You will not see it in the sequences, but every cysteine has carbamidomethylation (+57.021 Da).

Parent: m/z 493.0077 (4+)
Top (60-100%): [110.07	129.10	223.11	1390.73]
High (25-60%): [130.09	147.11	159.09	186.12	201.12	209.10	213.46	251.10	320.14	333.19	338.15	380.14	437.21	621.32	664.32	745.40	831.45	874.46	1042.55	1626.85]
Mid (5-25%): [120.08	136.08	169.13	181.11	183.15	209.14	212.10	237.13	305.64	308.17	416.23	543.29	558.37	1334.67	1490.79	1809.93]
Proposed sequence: unidentified
Measured neutral mass: 1968.002 Da

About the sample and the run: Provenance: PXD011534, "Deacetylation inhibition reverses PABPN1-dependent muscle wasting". The biological source of the sample is Mus musculus. Sample details: genotype: PABPN1 knockdown (shRNA); extract: acetyl-lysine peptide enrichment. Proteins were digested with trypsin. The mass spectrometer was Q Exactive.